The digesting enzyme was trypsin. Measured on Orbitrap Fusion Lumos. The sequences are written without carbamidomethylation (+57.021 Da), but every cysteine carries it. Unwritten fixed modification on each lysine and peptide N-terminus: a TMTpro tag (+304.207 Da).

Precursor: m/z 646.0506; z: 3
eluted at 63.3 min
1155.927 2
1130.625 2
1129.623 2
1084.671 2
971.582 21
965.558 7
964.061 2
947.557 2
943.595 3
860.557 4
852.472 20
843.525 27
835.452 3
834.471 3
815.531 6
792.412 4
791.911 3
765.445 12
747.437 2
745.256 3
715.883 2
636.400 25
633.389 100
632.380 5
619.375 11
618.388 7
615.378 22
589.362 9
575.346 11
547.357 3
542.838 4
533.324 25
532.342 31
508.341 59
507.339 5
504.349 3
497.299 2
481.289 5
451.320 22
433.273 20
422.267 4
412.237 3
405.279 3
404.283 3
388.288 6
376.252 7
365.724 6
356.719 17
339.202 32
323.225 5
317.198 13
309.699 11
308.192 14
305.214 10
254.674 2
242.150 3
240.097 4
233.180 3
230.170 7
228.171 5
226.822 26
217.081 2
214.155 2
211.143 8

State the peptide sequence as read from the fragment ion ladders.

The precursor is at m/z 646.0506, its charge is 3+, and its neutral mass is 1935.130 Da.

y ions, from the C-terminus, starting at water plus a proton (19.018):
y1 451.320: +432.302 = K(+304.21)
y2 508.341: +57.021 = G
y3 636.400: +128.059 = Q
y4 765.445: +129.045 = E
y5 852.472: +87.027 = S
y6 965.558: +113.086 = L/I
Going from the last y ion to the whole peptide (MH+): 970.58 = a gap, left open

b series, N-terminal residue first, counted from a proton (1.007):
b1 433.273: +432.266 = Q with the terminal +304.21
b2 532.342: +99.069 = V
b3 633.389: +101.047 = T
b5 843.525: +210.136 = possibly L/I + P (order not shown)
b6 971.582: +128.057 = Q
b7 1084.671: +113.089 = L/I

Together the steps give QVT[210.136]QLSEQGK, with each open stretch written as its mass. Leu and Ile weigh the same, so both are written L.

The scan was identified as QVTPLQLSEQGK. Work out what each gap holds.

210.136: PL, 210.137 by calculation
The peptide's calculated mass is 1935.129 Da.

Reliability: 99%
Assigned peaks: 633.39 = b3 | 508.34 = y2 | 339.20 = int(PLQ) | 532.34 = b2 | 843.53 = b5 | 636.40 = y3 | 451.32 = y1 | 615.38 = b3-H2O | 971.58 = b6 | 433.27 = b1 | 852.47 = y5 | 765.45 = y4 | 619.38 = y3-NH3 | 305.21 = cleaved tag | 211.14 = int(PL) | 618.39 = y3-H2O | 965.56 = y6 | 815.53 = a5 | 504.35 = a2 | 943.60 = a6 | 242.15 = int(LQ) | 405.28 = a1 | 835.45 = y5-NH3 | 834.47 = y5-H2O | 254.67 = y2^2 | 947.56 = y6-H2O | 747.44 = y4-H2O | 217.08 = int(SE) | 214.16 = int(LQ-CO) | 1084.67 = b7